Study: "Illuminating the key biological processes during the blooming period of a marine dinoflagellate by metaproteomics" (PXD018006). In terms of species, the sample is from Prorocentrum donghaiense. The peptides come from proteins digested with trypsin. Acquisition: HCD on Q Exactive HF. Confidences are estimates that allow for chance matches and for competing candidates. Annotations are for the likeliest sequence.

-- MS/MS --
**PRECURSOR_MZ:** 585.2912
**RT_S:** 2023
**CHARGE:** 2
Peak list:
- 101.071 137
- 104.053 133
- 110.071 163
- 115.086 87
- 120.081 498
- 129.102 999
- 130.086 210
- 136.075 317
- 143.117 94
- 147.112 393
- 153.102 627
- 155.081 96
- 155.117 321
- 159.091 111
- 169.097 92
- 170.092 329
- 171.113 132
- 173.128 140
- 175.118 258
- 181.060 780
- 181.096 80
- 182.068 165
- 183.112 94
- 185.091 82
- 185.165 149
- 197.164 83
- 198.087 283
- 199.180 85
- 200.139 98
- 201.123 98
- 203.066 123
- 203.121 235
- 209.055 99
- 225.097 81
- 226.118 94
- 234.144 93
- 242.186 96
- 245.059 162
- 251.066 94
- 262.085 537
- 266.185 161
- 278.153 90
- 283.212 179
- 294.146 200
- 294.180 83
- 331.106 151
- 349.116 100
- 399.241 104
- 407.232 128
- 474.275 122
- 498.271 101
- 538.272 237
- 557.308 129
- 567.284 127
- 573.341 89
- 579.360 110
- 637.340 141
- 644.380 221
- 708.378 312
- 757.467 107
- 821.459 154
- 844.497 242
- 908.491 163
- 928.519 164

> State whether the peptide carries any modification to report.
Yes. Modification(s): oxidation on M2 and oxidation on M9.

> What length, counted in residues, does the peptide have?
It has 10 residues.

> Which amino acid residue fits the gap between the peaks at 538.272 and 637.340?
Observed difference: 99.068. Matching residue: valine (V). Residue mass: 99.068.

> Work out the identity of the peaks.
147.112 y1 +K, 294.146 y2 +M(+15.99), 407.232 y3 +L, 538.272 y4 +M, 637.340 y5 +V, 708.378 y6 +A, 821.459 y7 +L, 908.491 y8 +S, 262.085 b2 +NM(+15.99), 349.116 b3 +S, 129.102 y1-H2O, 130.086 y1-NH3, 474.275 y4-CH4SO, 573.341 y5-CH4SO, 644.380 y6-CH4SO, 757.467 y7-CH4SO, 844.497 y8-CH4SO, 198.087 b2-CH4SO, 245.059 b2-NH3, 331.106 b3-H2O, 104.053 imm M

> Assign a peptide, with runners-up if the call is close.
NM(+15.99)SLAVMLM(+15.99)K, probability 90%; NM(+15.99)SLAVM(+15.99)LMK, probability 5%
The fragments leave the site open.

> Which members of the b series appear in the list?
b2 and b3.

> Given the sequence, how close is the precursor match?
Expected m/z 585.2900; deviation +2.1 ppm.